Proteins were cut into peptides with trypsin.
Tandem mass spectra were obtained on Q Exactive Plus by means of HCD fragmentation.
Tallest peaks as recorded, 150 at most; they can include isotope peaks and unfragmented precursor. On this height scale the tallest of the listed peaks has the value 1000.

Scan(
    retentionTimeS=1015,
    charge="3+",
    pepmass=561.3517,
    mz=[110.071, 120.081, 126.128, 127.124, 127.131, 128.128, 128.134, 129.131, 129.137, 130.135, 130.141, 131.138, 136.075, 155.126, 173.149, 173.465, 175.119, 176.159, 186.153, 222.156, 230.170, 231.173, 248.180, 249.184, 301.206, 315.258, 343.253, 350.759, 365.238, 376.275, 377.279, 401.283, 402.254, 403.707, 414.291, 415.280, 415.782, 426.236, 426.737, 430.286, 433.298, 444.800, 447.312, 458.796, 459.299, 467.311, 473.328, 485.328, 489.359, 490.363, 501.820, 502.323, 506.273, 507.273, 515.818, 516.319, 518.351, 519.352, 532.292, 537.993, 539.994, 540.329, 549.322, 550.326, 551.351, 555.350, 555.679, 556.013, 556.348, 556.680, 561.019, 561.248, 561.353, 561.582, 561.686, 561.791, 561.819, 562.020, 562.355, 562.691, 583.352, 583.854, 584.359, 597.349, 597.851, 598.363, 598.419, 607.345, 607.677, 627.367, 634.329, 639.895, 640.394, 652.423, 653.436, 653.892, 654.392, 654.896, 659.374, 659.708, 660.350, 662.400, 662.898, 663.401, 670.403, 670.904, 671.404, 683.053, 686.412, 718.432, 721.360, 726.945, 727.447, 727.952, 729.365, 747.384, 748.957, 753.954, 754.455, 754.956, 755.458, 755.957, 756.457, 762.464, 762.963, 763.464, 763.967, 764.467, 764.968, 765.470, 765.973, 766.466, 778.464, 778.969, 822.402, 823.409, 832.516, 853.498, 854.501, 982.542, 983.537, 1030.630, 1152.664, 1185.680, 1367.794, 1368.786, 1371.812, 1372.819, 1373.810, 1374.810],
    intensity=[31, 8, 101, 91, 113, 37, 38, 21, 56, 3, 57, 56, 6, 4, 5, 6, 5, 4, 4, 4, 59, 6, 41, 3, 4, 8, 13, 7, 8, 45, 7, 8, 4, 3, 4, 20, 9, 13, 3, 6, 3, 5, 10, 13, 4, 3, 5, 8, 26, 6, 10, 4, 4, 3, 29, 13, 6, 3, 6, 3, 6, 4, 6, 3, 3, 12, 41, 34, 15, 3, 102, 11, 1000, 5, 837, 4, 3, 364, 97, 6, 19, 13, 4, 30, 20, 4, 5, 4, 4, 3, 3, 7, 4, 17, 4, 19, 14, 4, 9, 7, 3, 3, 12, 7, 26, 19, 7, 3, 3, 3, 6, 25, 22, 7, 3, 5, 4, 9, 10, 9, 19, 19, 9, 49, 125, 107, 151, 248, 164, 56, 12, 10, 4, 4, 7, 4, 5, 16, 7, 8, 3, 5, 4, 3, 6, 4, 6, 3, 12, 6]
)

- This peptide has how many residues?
  Length: 8 residues.

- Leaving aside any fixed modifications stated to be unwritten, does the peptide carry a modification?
  Yes. To be listed: a TMT 6/10/11-plex tag on the N-terminus, a TMT 6/10/11-plex tag on K2 and a TMT 6/10/11-plex tag on K8.

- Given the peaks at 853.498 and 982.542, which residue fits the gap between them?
  The distance between the peaks is 129.044, which fits the residue mass of glutamate (E), 129.043.

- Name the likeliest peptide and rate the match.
  [TMT6plex]-IK[TMT6plex]ESNYLK[TMT6plex]
Certainty: 99%

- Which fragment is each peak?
  - 126.128: reporter
- 127.124: reporter
- 127.131: reporter
- 128.128: reporter
- 128.134: reporter
- 129.131: reporter
- 129.137: reporter
- 130.135: reporter
- 130.141: reporter
- 131.138: reporter
- 136.075: Imm-Y
- 230.170: intact tag
- 231.173: intact tag M+1
- 315.258: a1
- 343.253: b1
- 350.759: b2(2+)
- 376.275: y1
- 377.279: y1 M+1
- 415.280: b3(2+)
- 415.782: b3(2+) M+1
- 458.796: b4(2+)
- 459.299: b4(2+) M+1
- 489.359: y2
- 490.363: y2 M+1
- 515.818: b5(2+)
- 516.319: b5(2+) M+1
- 555.350: precursor-18(3+)
- 555.679: precursor-17(3+)
- 556.013: precursor-17(3+) M+1
- 556.348: precursor-17(3+) M+2
- 556.680: precursor-17(3+) M+3
- 561.353: precursor(3+)
- 561.686: precursor(3+) M+1
- 562.020: precursor(3+) M+2
- 562.355: precursor(3+) M+3
- 597.349: b6(2+)
- 597.851: b6(2+) M+1
- 652.423: y3
- 653.892: b7(2+)
- 654.392: b7(2+) M+1
- 654.896: b7(2+) M+2
- 670.403: y7(2+)
- 670.904: y7(2+) M+1
- 671.404: y7(2+) M+2
- 853.498: y5
- 854.501: y5 M+1
- 982.542: y6
- 983.537: y6 M+1
- 1030.630: b5

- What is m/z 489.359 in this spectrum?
  m/z 489.359 is identified as y2, representing the last 2 residues (LK), charge 1+.

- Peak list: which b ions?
  b1, b2, b3, b4, b5, b6 and b7.

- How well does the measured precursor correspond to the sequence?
  Calculated m/z 561.3534 implies an error of -3.0 ppm.